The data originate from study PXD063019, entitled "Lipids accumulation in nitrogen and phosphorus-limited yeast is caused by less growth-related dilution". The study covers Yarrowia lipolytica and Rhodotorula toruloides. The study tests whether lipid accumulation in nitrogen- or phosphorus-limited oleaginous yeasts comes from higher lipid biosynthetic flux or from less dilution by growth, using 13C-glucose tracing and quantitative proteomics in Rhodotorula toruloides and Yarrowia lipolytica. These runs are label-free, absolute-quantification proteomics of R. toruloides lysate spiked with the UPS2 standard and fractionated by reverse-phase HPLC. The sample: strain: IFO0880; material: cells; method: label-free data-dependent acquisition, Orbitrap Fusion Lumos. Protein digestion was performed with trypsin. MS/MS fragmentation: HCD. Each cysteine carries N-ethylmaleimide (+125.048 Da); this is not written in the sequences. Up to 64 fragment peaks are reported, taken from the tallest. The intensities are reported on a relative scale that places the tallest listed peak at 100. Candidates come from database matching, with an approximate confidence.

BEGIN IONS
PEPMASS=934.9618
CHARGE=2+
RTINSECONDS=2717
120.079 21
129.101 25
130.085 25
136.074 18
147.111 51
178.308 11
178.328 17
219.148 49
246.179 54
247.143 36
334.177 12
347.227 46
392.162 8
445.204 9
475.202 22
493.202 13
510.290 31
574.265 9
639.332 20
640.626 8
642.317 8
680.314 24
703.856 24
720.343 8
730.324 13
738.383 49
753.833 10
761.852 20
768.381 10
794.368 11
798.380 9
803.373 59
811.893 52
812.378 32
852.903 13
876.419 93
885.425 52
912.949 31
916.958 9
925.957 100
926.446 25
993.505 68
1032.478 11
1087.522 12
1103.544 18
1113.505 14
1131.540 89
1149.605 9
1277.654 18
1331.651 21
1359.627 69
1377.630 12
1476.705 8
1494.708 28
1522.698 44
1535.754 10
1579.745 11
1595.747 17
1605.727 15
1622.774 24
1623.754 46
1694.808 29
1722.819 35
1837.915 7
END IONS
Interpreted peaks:
mz,ion
147.111,y1 +K
246.179,y2 +V
347.227,y3 +T
510.290,y4 +Y
738.383,y6 +PM
993.505,y9 +PGT
1149.605,y10 +R
1277.654,y11 +Q
639.332,y11(2+)
703.856,y12(2+) +E
1535.754,y13 +E
768.381,y13(2+)
1622.774,y14 +S
811.893,y14(2+)
885.425,y15(2+) +F
247.143,b2 +VF
334.177,b3 +S
876.419,b7
1131.540,b10 +PGT
1359.627,b12 +PM
680.314,b12(2+)
1522.698,b13 +Y
761.852,b13(2+)
1623.754,b14 +T
812.378,b14(2+)
1722.819,b15 +V
129.101,y1-18
130.085,y1-17
445.204,b4-18
1605.727,b14-18
803.373,b14-18(2+)
852.903,b15-18(2+)
219.148,a2
1103.544,a10
1494.708,a13
1595.747,a14
1694.808,a15
925.957,p-18(2+)
926.446,p-17(2+)
392.162,internal PMY
120.079,immonium F
136.074,immonium Y
Best candidate: VFSEEQRPGTPMYTVK (almost certain, 99%)
Formula: C83H129N21O26S
Mass error: -2.6 ppm
Matched intensity: 84%
Bonds covered: 12 of 15
Precursor neutral mass: 1867.909 Da